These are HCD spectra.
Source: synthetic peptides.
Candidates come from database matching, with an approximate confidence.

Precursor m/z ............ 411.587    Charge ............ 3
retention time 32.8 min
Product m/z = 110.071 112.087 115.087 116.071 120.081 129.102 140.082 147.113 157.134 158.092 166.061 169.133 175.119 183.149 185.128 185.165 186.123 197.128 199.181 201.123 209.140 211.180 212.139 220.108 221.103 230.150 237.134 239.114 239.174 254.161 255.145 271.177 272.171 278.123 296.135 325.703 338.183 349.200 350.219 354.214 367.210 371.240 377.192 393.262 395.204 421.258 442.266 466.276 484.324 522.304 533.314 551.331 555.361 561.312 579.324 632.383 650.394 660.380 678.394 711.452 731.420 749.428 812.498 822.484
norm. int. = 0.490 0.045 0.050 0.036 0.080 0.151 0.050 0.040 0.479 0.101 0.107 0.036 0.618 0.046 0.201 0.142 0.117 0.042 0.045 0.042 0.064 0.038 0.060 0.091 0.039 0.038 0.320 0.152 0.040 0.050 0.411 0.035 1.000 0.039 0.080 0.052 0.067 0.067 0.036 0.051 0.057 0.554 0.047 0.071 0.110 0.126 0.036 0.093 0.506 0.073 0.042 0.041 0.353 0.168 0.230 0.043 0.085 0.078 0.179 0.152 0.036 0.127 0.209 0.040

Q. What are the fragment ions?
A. 110.07 -> Imm-H, 112.09 -> Imm-R-NH3, 157.13 -> a2, 158.09 -> y1-NH3, 169.13 -> int VP-CO, 175.12 -> y1, 185.13 -> b2, 186.12 -> y3++, 197.13 -> int VP, 209.14 -> int VH-CO, 221.10 -> int HT-H2O, 237.13 -> int VH, 239.11 -> int HT, 254.16 -> y2-H2O, 255.15 -> y2-NH3, 272.17 -> y2, 278.12 -> int HTG-H2O, 296.14 -> int HTG, 338.18 -> int VHT, 350.22 -> int LVH, 354.21 -> y3-NH3, 371.24 -> y3, 393.26 -> a4, 395.20 -> int VHTG, 421.26 -> b4, 466.28 -> y9-H2O++, 484.32 -> y4, 522.30 -> b5, 551.33 -> a6, 555.36 -> y5, 561.31 -> b6-H2O, 579.32 -> b6, 650.39 -> a7, 660.38 -> b7-H2O, 678.39 -> b7, 711.45 -> y7, 731.42 -> b8-H2O, 749.43 -> b8, 812.50 -> y8

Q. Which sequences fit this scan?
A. ALVHTGVALVPR (secure)

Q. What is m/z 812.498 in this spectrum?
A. The peak at m/z 812.498 is the ion y8, which here means the last 8 residues (TGVALVPR), charge 1+.